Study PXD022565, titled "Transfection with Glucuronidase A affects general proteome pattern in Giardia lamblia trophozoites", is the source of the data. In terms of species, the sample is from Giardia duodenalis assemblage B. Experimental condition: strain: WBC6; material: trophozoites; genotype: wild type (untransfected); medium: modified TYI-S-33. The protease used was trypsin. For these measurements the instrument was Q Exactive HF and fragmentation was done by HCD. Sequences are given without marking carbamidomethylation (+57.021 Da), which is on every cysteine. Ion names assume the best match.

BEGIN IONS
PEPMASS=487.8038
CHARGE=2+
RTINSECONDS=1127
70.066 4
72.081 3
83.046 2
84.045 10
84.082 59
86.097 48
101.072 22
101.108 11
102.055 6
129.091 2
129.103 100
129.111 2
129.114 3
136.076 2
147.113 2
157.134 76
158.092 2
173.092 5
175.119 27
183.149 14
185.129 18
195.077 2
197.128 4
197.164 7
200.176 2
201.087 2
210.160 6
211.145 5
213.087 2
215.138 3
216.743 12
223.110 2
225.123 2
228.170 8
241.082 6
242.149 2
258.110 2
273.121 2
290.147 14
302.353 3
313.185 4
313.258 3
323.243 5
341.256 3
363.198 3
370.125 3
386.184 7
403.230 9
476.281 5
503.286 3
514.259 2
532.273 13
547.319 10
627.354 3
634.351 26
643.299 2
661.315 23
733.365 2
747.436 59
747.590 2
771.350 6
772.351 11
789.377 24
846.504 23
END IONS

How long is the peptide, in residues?
9 residues long.

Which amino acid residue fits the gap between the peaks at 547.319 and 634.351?
The interval measures 87.032 and matches serine (S), residue mass 87.032.

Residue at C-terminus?
It is arginine (R).

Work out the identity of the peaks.
72.08 is Imm-V, 84.08 is Imm-K-NH3, 86.10 is Imm-L/I, 101.11 is a(1), 129.11 is Imm-R, 158.09 is y(1)-NH3, 175.12 is y(1), 200.18 is a(2), 210.16 is b(2)-H2O, 211.15 is b(2)-NH3, 228.17 is b(2), 313.26 is a(3), 323.24 is b(3)-H2O, 341.26 is b(3), 363.20 is y(3), 476.28 is y(4), 547.32 is y(5), 634.35 is y(6), 747.44 is y(7), 846.50 is y(8)

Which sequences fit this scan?
KVLSALSTR, probability 0.99
Looks chimeric with: AIQEEIDR (2+, m/z 487.25): 185.13 is b(2), 290.15 is y(2), 313.19 is b(3), 403.23 is y(3), 532.27 is y(4), 661.32 is y(5), 789.38 is y(6)